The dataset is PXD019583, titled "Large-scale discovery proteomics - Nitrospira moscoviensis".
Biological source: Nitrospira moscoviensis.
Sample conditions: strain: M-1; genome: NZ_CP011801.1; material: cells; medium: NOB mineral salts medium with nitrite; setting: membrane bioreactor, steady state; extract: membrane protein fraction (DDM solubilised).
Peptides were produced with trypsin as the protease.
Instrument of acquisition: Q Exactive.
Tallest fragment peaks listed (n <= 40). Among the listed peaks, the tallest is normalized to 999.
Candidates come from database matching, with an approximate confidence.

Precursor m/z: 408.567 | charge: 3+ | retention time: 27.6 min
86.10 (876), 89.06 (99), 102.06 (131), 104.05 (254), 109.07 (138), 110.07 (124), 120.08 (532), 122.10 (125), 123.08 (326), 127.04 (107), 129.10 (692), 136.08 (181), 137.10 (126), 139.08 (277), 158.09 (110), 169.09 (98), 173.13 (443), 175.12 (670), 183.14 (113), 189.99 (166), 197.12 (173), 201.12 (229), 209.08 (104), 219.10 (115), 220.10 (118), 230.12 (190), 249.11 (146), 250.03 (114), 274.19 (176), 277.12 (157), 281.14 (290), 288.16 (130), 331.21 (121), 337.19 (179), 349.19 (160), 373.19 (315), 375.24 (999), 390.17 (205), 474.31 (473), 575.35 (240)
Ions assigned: L/I immonium 86.10, E immonium 102.06, M immonium 104.05, F immonium 120.08, y1-NH3 158.09, int(TV-CO) 173.13, y1 175.12, int(TV) 201.12, y2 274.19, int(FE) 277.12, y3 375.24, y4 474.31, y5 575.35
Proposed sequence: MKFELTVTVR
Assignment confidence: high
Molecular formula: C55H94N14O15S
Calculated monoisotopic mass: 1222.6744 Da
Matched intensity: 52%
From protein: Large ribosomal subunit protein bL25 (rplY, A0A0K2G7Z5)
Protein positions: 1-10
Organism: Nitrospira moscoviensis
Precursor neutral mass: 1222.679 Da
Order taken from the database: M1-L5